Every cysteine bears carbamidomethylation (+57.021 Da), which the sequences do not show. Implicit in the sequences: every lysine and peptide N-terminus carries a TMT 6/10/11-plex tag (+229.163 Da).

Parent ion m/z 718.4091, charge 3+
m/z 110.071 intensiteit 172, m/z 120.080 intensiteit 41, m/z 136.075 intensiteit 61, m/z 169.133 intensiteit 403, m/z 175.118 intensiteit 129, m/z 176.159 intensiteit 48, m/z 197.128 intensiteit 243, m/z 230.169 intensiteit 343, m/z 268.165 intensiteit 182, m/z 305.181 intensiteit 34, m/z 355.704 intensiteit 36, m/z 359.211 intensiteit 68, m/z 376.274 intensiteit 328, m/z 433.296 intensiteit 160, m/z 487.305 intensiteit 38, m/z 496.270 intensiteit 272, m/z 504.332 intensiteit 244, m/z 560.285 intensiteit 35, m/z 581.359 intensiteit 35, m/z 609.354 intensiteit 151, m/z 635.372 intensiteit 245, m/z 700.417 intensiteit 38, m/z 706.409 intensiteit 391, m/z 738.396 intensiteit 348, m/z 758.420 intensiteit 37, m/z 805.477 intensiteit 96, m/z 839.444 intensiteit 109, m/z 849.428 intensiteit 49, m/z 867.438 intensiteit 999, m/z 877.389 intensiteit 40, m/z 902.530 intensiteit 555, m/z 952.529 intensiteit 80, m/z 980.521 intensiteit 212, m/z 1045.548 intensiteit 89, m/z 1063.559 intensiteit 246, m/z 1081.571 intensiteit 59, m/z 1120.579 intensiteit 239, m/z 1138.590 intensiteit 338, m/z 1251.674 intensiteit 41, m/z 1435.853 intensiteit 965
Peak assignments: y1 +K (376.274); y2 +Q (504.332); y3 +M (635.372); y4 +A (706.409); y5 +V (805.477); y6 +P (902.530); b1 +E (359.211); b2 +H (496.270); b3 +I (609.354); b3²⁺ (305.181); b4 +E (738.396); b5 +E (867.438); b6 +L (980.521); b7 +T (1081.571); b8 +G (1138.590); b9 +L (1251.674); y2-NH3 (487.305); b5-H2O (849.428); b7-H2O (1063.559); b8-H2O (1120.579); a3 (581.359); a5 (839.444); a6 (952.529); int. PV-CO (169.133); int. PV (197.128); int. GLP (268.165); imm. H (110.071); intact tag (230.169)
Putative peptide: EHIEELTGLPVAMQK
ID confidence: 99%
Calculated mass: 2152.1968 Da
Error: +4.0 ppm
Explained intensity: 80%
Cleavages seen: 14 of 14
Precursor neutral mass: 2152.205 Da
Order taken from the database: none

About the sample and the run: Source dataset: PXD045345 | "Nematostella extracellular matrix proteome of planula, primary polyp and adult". Sample from Nematostella vectensis. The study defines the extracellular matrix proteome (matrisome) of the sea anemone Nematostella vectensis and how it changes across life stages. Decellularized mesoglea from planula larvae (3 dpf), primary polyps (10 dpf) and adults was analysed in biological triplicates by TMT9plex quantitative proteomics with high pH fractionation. The sample: material: decellularized mesoglea (extracellular matrix). Protease used: trypsin. Instrument | Q Exactive.